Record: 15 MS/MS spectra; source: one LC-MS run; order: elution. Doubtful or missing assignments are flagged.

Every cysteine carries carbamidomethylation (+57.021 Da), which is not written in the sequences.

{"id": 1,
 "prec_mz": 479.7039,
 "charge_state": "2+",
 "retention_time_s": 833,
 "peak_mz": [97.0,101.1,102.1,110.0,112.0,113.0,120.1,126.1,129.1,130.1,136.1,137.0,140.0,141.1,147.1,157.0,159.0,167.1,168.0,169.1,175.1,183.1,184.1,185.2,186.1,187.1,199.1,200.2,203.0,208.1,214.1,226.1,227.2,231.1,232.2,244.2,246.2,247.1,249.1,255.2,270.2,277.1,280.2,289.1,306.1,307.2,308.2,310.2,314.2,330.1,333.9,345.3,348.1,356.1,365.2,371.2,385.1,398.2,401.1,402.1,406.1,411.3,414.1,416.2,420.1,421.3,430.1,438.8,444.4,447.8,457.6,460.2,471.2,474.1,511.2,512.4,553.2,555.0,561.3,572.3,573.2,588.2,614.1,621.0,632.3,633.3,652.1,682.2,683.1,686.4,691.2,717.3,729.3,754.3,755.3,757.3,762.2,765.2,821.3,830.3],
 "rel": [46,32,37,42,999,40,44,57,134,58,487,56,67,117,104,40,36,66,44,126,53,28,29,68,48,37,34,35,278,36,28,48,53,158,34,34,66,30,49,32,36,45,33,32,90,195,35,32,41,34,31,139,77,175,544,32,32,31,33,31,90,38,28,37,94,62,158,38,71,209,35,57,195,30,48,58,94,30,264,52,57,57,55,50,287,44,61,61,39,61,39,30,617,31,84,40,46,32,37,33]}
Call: M(ox)EEFVCK
Probability: 90%
What each peak is:
- y1-H2O, 129.1
- y1, 147.1
- a2, 249.1
- b2, 277.1
- y2-H2O, 289.1
- y2, 307.2
- b3 or y3, 406.1
- b4 or y4, 553.2

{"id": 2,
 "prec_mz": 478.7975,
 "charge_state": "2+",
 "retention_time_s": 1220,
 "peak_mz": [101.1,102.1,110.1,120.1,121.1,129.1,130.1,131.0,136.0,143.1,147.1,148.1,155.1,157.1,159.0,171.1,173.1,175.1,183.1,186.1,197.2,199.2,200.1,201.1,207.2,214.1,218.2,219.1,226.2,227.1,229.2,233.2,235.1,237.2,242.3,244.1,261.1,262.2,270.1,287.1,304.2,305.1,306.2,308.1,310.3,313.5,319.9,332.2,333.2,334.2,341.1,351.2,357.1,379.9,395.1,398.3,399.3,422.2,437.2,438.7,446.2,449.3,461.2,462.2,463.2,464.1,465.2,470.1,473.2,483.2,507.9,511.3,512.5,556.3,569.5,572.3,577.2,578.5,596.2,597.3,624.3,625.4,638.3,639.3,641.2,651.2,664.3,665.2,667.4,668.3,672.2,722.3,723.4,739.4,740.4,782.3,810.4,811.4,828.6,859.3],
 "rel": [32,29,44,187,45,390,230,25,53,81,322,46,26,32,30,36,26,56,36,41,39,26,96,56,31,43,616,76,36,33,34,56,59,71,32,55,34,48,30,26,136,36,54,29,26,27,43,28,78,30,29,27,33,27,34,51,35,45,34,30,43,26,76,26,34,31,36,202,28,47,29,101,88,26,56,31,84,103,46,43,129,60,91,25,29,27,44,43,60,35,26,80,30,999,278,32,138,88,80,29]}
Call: RLQLLDAK
Probability: 99%
What each peak is:
- a1, 129.1
- y1, 147.1
- y2-H2O, 200.1
- y2, 218.2
- b2, 270.1
- y3, 333.2
- b3, 398.3
- y4, 446.2
- p-H2O^2, 470.1
- b4, 511.3
- b5, 624.3
- b5 iso1, 625.4
- b6, 739.4
- b6 iso1, 740.4
- b7, 810.4
- b7 iso1, 811.4

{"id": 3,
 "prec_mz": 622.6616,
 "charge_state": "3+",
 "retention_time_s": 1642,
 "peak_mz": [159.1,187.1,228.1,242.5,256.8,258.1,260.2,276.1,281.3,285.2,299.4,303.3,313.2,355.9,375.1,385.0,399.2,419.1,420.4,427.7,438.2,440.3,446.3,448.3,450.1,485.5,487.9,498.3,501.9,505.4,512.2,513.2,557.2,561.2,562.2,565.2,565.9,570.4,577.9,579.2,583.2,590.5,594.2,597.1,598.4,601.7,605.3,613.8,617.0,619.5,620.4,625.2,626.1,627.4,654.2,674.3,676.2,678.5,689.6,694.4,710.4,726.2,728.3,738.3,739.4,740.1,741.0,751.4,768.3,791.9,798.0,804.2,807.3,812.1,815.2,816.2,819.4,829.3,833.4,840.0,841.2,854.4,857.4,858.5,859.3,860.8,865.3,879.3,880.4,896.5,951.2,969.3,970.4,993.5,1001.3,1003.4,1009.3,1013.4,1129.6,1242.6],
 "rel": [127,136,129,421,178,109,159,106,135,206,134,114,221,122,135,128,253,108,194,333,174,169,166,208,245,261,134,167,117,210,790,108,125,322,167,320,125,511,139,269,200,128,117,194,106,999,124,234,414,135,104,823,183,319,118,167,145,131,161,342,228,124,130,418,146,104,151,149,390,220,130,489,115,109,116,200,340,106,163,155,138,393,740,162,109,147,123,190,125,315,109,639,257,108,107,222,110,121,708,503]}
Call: REVLETELQNAHGELK
Probability: 99%
What each peak is:
- a2, 258.1
- y2, 260.2
- y4, 446.3
- b4, 498.3
- y9^2, 505.4
- y5, 583.2
- p-H2O^3, 617.0
- b5, 627.4
- y6, 654.2
- b6-H2O, 710.4
- b6, 728.3
- y7-NH3, 751.4
- y7, 768.3
- b14^2, 804.2
- b7, 857.4
- b7 iso1, 858.5
- y8, 896.5

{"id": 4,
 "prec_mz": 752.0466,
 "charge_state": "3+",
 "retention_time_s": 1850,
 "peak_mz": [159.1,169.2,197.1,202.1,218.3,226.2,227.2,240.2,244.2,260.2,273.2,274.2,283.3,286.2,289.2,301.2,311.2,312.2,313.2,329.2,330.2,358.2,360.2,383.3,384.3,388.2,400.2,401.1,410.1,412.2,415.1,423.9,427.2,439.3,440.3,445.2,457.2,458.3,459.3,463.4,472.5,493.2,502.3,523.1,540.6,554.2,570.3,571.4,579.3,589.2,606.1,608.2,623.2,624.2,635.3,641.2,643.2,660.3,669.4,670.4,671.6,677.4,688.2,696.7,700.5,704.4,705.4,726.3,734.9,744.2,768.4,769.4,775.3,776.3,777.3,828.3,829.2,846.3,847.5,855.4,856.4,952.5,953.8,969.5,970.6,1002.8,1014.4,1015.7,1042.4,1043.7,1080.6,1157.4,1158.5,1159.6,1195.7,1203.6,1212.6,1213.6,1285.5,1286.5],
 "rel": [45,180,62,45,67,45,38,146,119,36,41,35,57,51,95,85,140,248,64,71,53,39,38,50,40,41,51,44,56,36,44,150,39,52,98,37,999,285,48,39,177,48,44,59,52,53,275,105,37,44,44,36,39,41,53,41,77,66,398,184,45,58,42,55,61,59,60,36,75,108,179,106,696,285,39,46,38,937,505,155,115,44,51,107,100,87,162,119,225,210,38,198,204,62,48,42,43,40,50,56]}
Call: SREESADAPVDQNSVVIPAAAK
Probability: 99%
What each peak is:
- b2, 244.2
- y3, 289.2
- y4, 360.2
- b8^2, 423.9
- y5-NH3, 440.3
- y5, 457.2
- y5 iso1, 458.3
- b4, 502.3
- y6, 570.3
- y6 iso1, 571.4
- b11^2, 579.3
- b5, 589.2
- b6, 660.3
- y7, 669.4
- y7 iso1, 670.4
- b14^2, 744.2
- y8, 768.4
- y8 iso1, 769.4
- b7, 775.3
- b7 iso1, 776.3
- b8-H2O, 828.3
- b8, 846.3
- b8 iso1, 847.5
- y9, 855.4
- y10-NH3, 952.5
- y10, 969.5
- a10, 1014.4
- b10, 1042.4
- b11, 1157.4
- y12, 1212.6
- y12 iso1, 1213.6
- b12, 1285.5

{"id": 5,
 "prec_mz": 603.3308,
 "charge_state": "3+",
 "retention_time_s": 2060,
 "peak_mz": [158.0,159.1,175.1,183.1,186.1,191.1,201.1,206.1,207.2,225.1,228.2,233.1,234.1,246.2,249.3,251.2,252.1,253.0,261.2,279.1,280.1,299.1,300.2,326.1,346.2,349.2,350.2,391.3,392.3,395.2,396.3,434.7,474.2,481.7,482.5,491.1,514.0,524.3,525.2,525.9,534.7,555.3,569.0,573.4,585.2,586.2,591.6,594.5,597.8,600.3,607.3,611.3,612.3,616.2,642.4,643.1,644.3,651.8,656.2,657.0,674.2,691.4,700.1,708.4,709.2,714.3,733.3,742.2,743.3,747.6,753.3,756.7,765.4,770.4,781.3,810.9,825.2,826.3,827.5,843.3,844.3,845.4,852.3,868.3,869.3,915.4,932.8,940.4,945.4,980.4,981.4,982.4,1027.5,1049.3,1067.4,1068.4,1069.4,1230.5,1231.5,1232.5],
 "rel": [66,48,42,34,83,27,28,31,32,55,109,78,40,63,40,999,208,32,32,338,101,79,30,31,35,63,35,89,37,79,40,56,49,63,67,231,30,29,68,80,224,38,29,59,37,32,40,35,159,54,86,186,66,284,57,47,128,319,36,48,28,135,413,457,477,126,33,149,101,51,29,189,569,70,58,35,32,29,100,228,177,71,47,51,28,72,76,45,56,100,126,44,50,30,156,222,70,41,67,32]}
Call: RNSIEVAGLSHGLEGLR
Probability: 90%
What each peak is:
- y1, 175.1
- y7^2, 391.3
- y4, 474.2
- y9^2, 491.1
- y11^2, 555.3
- b5, 600.3
- b12^2, 611.3
- y6, 644.3
- b7, 770.4
- y7, 781.3
- b8, 827.5
- y8, 868.3
- y8 iso1, 869.3
- b9, 940.4
- y9, 981.4
- y9 iso1, 982.4
- b10, 1027.5

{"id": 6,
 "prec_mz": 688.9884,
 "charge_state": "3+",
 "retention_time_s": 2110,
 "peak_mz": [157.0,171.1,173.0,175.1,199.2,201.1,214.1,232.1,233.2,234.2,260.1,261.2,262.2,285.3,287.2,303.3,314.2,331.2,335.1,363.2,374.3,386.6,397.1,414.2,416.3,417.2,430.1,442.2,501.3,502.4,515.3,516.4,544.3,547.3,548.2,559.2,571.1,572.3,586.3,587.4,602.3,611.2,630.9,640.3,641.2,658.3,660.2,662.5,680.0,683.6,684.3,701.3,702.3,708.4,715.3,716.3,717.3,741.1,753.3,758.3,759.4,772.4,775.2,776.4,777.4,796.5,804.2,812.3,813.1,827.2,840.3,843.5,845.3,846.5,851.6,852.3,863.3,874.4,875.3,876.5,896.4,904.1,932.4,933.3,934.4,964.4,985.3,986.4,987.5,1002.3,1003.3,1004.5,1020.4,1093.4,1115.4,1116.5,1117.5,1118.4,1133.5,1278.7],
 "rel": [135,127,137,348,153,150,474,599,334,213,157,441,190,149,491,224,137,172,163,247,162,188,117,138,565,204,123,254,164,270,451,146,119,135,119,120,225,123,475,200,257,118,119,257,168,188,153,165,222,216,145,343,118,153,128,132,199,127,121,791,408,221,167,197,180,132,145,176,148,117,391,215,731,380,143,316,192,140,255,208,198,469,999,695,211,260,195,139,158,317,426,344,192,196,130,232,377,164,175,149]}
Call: SSGMPTDQESLSSGDAVLQR
Probability: 99%
What each peak is:
- b2-H2O or y1-H2O, 157.0
- y1 or b2, 175.1
- b3, 232.1
- a4, 335.1
- y3, 416.3
- y3 iso1, 417.2
- y4, 515.3
- y4 iso1, 516.4
- y5, 586.3
- y5 iso1, 587.4
- y6-NH3, 684.3
- y6, 701.3
- y6 iso1, 702.3
- y14^2, 753.3
- y7, 758.3
- y7 iso1, 759.4
- b8, 804.2
- y8, 845.3
- y8 iso1, 846.5
- y16^2, 852.3
- y9, 932.4
- b10, 1020.4
- b11-H2O, 1115.4
- b11, 1133.5

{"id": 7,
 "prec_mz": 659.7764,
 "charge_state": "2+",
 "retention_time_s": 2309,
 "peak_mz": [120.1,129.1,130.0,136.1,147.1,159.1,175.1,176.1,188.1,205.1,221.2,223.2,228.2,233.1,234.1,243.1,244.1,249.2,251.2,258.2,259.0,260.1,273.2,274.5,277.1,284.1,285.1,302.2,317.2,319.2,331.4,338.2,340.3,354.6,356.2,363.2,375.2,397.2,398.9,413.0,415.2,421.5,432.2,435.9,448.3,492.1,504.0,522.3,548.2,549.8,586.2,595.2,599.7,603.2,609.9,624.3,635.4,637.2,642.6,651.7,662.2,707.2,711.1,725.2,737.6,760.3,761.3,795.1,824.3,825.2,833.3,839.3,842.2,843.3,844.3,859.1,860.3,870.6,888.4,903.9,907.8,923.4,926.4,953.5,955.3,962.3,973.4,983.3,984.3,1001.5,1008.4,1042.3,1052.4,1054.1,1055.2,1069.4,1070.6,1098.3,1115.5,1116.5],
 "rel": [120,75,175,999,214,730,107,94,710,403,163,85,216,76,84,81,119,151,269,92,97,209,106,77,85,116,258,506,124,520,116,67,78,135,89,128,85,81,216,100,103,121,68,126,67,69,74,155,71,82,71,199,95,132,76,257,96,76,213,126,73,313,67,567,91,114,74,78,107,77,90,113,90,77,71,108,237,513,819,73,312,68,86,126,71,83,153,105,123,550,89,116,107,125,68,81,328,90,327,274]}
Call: EM(ox)SCCLFDLK
Probability: 90%
What each peak is:
- imm(F), 120.1
- y1-H2O, 129.1
- y1, 147.1
- y2-NH3, 243.1
- a2, 249.2
- b2-H2O, 259.0
- y2, 260.1
- b2, 277.1
- y3, 375.2
- y4, 522.3
- y9^2, 595.2
- y5, 635.4
- b7-H2O, 926.4
- y7, 955.3
- y8, 1042.3

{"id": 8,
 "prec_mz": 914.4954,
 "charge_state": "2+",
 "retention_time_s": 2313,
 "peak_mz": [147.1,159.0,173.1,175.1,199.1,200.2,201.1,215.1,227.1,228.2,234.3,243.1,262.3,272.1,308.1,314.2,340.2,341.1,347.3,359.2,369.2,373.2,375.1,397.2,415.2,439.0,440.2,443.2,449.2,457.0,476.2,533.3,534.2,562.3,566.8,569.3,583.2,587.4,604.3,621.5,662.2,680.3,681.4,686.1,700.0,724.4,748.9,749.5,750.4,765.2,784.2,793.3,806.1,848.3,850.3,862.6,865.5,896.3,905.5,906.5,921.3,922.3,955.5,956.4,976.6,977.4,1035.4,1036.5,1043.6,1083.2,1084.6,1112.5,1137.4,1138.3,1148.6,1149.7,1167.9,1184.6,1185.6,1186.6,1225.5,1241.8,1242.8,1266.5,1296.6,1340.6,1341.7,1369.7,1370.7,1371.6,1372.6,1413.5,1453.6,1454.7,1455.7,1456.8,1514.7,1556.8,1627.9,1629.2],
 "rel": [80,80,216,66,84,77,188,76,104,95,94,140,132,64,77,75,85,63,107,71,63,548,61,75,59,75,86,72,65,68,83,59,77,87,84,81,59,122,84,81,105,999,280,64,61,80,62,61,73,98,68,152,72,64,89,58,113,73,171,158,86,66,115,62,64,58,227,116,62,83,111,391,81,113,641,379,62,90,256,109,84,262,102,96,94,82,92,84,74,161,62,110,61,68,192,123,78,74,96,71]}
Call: LEESQPTHLIPPLPEK
Probability: 99%
What each peak is:
- y1, 147.1
- a2, 215.1
- b2, 243.1
- y3, 373.2
- b5-H2O, 569.3
- y5, 583.2
- y11^2, 621.5
- y6, 680.3
- y6 iso1, 681.4
- p-H2O^2, 905.5
- y8, 906.5
- b9, 1035.4
- b9 iso1, 1036.5
- y9, 1043.6
- b10, 1148.6
- b10 iso1, 1149.7
- y11, 1241.8
- y11 iso1, 1242.8
- y12, 1369.7
- y12 iso1, 1370.7
- b13, 1455.7
- y13, 1456.8

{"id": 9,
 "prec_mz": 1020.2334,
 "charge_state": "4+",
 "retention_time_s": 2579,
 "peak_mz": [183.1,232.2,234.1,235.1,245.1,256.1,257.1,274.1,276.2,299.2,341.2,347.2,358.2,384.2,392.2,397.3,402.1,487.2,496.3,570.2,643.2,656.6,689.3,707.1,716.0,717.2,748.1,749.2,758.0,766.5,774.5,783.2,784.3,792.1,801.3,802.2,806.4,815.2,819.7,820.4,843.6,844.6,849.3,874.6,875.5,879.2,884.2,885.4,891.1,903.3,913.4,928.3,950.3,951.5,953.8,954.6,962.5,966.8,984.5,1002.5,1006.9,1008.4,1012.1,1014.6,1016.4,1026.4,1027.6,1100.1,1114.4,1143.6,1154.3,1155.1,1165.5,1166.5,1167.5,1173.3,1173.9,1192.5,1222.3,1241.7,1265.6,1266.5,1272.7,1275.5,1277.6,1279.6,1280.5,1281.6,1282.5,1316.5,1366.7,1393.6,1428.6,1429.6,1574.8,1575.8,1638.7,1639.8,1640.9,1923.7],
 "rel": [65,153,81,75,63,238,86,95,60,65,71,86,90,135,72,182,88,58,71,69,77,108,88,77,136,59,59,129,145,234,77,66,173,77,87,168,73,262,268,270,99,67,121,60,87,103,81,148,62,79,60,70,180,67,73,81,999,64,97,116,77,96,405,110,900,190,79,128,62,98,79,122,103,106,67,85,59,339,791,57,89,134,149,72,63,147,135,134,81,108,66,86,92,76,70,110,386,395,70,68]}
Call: QQTFPHYEASSATTSPFFKPPAQHLNGSAAFNGVDDGR
Probability: 90%
What each peak is:
- y2, 232.2
- b3-NH3, 341.2
- y3, 347.2
- b3, 358.2
- b4-H2O, 487.2
- b21^3, 784.3
- y8, 879.2
- b7-NH3, 885.4
- y18^2, 913.4
- y9, 950.3
- y9 iso1, 951.5
- b18^2 or b8-NH3, 1014.6
- y20^2, 1026.4
- y12, 1165.5
- b21-H2O^2, 1166.5
- y22^2, 1173.3
- y24^2, 1265.6
- y13, 1279.6
- y13 iso1, 1280.5

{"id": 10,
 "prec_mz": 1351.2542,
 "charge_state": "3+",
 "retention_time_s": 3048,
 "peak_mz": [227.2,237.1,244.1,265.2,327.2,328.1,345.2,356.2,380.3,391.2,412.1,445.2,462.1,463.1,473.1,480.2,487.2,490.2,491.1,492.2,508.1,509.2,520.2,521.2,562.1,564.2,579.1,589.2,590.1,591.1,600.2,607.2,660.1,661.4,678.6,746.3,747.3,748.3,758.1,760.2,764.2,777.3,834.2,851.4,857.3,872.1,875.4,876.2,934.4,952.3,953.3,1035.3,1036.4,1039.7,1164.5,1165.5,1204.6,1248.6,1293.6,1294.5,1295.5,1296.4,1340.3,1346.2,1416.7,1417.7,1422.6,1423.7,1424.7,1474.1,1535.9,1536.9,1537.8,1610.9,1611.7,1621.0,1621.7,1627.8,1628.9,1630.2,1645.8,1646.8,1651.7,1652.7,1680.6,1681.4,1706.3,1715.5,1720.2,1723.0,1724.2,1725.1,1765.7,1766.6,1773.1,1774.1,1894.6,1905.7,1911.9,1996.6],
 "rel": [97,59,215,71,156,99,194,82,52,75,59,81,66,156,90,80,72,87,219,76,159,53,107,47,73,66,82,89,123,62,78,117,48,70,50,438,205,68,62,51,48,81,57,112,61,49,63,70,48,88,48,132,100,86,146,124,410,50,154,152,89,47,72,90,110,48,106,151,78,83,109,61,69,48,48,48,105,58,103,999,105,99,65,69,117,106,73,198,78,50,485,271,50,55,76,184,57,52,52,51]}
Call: QDTYVSTPSEIHSLSPGEQTEDDLEEECEPEEMLK
Probability: 99%
What each peak is:
- b2-NH3, 227.2
- b2, 244.1
- b3-H2O, 327.2
- b3, 345.2
- y3, 391.2
- a4, 480.2
- b4-H2O, 490.2
- b4-NH3, 491.1
- b4-NH3 iso1, 492.2
- b4, 508.1
- b4 iso1, 509.2
- y4, 520.2
- y4 iso1, 521.2
- b5-H2O, 589.2
- b5-NH3, 590.1
- b5-NH3 iso1, 591.1
- b5, 607.2
- y6, 746.3
- y6 iso1, 747.3
- b7-H2O, 777.3
- y7-H2O, 857.3
- b16^2, 872.1
- y8, 1035.3
- y8 iso1, 1036.4
- y9, 1164.5
- y9 iso1, 1165.5
- y10, 1293.6
- y10 iso1, 1294.5
- y11, 1422.6
- b15-H2O, 1627.8
- b15, 1645.8
- b15 iso1, 1646.8
- y14, 1765.7
- y14 iso1, 1766.6
- b18-NH3, 1911.9

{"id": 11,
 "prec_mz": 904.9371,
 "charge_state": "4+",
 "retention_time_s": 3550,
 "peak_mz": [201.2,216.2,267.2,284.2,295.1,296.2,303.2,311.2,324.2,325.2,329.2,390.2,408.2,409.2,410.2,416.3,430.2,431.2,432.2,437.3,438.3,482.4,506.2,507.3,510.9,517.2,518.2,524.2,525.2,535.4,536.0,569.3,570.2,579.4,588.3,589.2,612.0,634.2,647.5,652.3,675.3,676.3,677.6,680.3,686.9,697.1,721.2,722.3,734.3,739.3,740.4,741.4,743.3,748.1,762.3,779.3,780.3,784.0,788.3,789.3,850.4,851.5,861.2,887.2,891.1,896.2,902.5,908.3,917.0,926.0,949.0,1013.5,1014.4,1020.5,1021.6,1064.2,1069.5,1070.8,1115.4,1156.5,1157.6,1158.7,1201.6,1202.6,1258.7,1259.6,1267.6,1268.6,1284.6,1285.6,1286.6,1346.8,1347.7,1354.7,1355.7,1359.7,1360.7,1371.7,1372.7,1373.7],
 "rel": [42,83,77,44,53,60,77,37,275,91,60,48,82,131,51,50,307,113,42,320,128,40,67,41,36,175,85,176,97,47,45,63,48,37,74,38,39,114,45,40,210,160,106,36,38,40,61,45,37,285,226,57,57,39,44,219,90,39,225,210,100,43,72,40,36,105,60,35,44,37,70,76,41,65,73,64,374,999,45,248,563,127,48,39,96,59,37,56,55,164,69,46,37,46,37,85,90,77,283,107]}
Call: M(ox)FILDRVEGDTCSLNEFTITGSTYAPIGEVHK
Probability: 99%
What each peak is:
- y2, 284.2
- b2, 295.1
- b3, 408.2
- b7-H2O^2, 437.3
- y5, 569.3
- y7, 779.3
- y7 iso1, 780.3
- y8, 850.4
- y8 iso1, 851.5
- b16^2, 949.0
- y9, 1013.5
- y9 iso1, 1014.4
- b8, 1020.5
- y29^3, 1070.8
- y31^3 or b31^3, 1157.6
- y11, 1201.6
- y11 iso1, 1202.6
- y12, 1258.7
- y12 iso1, 1259.6
- y13, 1359.7
- y13 iso1, 1360.7

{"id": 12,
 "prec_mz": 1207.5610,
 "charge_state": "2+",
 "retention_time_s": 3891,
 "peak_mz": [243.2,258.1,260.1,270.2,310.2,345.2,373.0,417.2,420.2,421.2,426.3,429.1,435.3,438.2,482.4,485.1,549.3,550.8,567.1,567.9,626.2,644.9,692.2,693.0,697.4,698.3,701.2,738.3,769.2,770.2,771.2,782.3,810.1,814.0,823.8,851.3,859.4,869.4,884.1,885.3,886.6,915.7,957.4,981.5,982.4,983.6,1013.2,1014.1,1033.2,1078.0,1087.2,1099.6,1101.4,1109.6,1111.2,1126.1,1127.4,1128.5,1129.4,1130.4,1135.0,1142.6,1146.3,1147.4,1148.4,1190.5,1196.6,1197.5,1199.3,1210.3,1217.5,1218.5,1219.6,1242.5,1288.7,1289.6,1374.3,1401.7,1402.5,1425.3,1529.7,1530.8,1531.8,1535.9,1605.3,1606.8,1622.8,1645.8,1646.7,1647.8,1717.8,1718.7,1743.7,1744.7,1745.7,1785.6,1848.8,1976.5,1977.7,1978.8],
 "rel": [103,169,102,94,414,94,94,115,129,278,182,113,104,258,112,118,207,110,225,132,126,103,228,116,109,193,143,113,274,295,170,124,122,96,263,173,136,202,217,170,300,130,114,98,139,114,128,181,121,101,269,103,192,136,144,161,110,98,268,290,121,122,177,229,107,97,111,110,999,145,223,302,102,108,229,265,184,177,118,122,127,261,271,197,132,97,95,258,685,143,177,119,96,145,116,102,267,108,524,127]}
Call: LEEENRDFLAALEDAMEQYK
Probability: 99%
What each peak is:
- b2, 243.2
- y2, 310.2
- y3-H2O, 420.2
- y3-NH3, 421.2
- y3, 438.2
- y4-H2O, 549.3
- y4, 567.1
- y5, 698.3
- y6, 769.2
- b7-NH3, 869.4
- y7, 884.1
- b7, 886.6
- y8 or y17-H2O^2, 1013.2
- b9-NH3, 1129.4
- b10, 1217.5
- b11, 1288.7
- b12, 1401.7
- b12 iso1, 1402.5
- b13, 1530.8
- b13 iso1, 1531.8
- b14, 1645.8

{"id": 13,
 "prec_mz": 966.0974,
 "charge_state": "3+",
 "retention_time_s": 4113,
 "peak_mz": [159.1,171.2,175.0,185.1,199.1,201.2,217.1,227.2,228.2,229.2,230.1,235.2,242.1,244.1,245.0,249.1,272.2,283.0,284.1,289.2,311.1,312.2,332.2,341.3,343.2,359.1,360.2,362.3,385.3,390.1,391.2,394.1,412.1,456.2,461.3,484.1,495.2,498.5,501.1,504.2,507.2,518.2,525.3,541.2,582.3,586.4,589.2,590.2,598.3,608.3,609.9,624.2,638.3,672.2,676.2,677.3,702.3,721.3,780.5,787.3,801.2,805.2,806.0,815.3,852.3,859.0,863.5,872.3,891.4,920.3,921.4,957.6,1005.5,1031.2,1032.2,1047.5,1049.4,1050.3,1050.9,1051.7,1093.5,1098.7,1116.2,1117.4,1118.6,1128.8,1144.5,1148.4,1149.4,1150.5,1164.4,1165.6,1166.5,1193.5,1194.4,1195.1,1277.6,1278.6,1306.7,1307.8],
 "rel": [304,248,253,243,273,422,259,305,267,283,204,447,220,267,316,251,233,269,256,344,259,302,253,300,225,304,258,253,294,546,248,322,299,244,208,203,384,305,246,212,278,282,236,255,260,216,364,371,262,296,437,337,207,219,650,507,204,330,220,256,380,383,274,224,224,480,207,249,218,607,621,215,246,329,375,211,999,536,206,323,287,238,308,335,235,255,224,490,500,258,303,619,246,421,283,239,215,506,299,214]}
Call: YFTLFMNLLNDCSEVEDESAQTGGR
Probability: 99%
What each peak is:
- y1, 175.0
- a2, 283.0
- y3, 289.2
- b2, 311.1
- y4, 390.1
- b3, 412.1
- y5-NH3, 501.1
- b4-H2O, 507.2
- y5, 518.2
- y10^2 or b4, 525.3
- y6, 589.2
- b5, 672.2
- y7, 676.2
- y8-H2O, 787.3
- y8, 805.2
- y9, 920.3
- y19^2, 1047.5
- y10, 1049.4
- y10 iso1, 1050.3
- y11, 1148.4
- y12, 1277.6

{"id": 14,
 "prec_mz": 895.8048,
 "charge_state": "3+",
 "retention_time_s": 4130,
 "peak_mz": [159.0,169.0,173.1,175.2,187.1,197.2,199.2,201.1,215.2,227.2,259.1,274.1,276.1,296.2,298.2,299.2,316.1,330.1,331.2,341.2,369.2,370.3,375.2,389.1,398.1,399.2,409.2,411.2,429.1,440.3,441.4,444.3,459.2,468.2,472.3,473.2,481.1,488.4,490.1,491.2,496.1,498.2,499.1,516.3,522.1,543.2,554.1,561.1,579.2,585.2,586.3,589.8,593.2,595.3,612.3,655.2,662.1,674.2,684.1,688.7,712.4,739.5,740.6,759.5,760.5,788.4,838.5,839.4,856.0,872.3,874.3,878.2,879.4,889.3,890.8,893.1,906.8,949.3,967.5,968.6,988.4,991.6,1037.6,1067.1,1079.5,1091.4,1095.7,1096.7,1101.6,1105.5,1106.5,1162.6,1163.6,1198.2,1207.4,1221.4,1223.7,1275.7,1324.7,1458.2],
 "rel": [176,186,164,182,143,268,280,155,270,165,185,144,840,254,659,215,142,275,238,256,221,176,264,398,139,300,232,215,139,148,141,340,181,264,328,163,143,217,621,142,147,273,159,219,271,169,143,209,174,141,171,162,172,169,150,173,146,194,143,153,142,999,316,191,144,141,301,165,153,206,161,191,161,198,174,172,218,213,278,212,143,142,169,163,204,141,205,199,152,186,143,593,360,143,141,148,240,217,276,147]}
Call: DCLTPVMAVNM(ox)LTQQEVPVVILAK
Probability: 75%
Lower-ranked matches: DCLTPVM(ox)AVNMLTQQEVPVVILAK, probability 25%
Too few site-determining ions to place the modification firmly.
What each peak is under the best match:
- b2, 276.1
- y3, 331.2
- b3, 389.1
- y4, 444.3
- b4, 490.1
- b4 iso1, 491.2
- y5, 543.2
- y11^2, 612.3
- y7, 739.5
- y7 iso1, 740.6
- y8, 838.5
- y8 iso1, 839.4
- y9, 967.5
- y9 iso1, 968.6
- y10, 1095.7
- y11, 1223.7
- y12, 1324.7

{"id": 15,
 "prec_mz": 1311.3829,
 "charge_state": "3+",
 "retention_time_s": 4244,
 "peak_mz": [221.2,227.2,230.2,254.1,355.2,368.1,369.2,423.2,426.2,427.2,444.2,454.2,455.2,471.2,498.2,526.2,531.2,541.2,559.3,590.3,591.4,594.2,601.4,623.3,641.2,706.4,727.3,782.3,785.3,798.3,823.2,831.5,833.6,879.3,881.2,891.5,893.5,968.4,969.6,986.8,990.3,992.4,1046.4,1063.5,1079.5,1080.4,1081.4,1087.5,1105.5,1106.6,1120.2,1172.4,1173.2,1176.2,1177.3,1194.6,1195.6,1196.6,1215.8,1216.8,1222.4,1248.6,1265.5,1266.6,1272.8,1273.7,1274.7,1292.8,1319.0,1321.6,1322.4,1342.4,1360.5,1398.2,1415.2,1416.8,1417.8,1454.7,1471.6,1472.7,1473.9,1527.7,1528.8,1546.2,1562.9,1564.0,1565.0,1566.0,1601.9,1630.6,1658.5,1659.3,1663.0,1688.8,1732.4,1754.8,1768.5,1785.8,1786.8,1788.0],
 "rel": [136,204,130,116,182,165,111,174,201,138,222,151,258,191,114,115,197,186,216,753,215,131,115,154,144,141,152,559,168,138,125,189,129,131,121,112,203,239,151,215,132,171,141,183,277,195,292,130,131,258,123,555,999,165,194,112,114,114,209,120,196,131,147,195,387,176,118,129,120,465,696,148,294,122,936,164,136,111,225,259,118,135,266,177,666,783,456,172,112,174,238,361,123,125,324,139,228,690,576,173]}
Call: GLTQAFGGFLIWPDNKPAEEVVPASILLHSNIASLVK
Probability: 90%
What each peak is:
- b3-H2O, 254.1
- b5-NH3, 454.2
- b5, 471.2
- y10^2, 541.2
- y7-NH3, 727.3
- y15^2, 782.3
- y8, 831.5
- b9, 879.3
- y25^3 or y17^2, 881.2
- y9, 968.4
- y9 iso1, 969.6
- b10, 992.4
- y10-H2O or b30^3, 1063.5
- y10, 1081.4
- b11-H2O, 1087.5
- b11, 1105.5
- y11, 1194.6
- y24^2, 1272.8
- y25^2, 1321.6
- b28-H2O^2, 1473.9
- y28^2, 1527.7
- y15, 1562.9
- y15 iso1, 1564.0

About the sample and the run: Organisms in this study: Homo sapiens and Human coronavirus OC43. Recorded for this sample: strain: HEK293; material: cells. Digested with trypsin. Instrument = Orbitrap Fusion Lumos; fragmentation = HCD. Low-resolution MS/MS; allow 0.5 m/z on fragment masses.